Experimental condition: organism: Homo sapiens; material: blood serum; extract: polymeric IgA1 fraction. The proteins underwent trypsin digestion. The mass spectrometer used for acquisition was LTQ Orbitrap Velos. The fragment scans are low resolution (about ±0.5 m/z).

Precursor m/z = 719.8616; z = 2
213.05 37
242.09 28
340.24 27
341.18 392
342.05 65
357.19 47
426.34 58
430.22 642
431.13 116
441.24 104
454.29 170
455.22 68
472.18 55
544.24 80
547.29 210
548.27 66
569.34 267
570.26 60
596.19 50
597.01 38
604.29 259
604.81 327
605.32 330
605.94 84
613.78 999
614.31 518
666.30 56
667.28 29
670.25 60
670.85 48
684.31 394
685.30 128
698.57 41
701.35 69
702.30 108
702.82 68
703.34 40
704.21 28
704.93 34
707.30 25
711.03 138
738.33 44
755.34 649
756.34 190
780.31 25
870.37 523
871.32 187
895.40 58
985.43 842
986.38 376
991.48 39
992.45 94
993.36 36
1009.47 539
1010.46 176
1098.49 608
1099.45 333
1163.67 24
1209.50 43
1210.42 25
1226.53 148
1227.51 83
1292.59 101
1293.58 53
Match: VIQIDDPNNPGEK
ID confidence: 99%
Modifications: none
Formula: C61H99N17O23
Cleavages seen: 10 of 12
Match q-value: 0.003
Specificity: one end was not made by the enzyme
Order not fixed by the main ion series: P7-N8, P10-G11
Fragment matches:
  430.22 y4
  544.24 y5
  755.34 y7
  870.37 y8
  985.43 y9
  1098.49 y10
  1226.53 y11
  613.78 y11^2+
  670.25 y12^2+
  213.05 b2
  341.18 b3
  454.29 b4
  569.34 b5
  684.31 b6
  895.40 b8
  1009.47 b9
  1163.67 b11
  1292.59 b12
  738.33 y7-NH3
  1209.50 y11-NH3
  666.30 b6-H2O
  991.48 b9-H2O
  992.45 b9-NH3
  426.34 a4
  711.03 precursor-H2O^2+
  431.13 y4 isotope
  455.22 b4 isotope
  570.26 b5 isotope
  685.30 b6 isotope
  756.34 y7 isotope
  871.32 y8 isotope
  986.38 y9 isotope
  993.36 b9-NH3 isotope
  1010.46 b9 isotope
  1099.45 y10 isotope
  1210.42 y11-NH3 isotope
  1227.51 y11 isotope
  1293.58 b12 isotope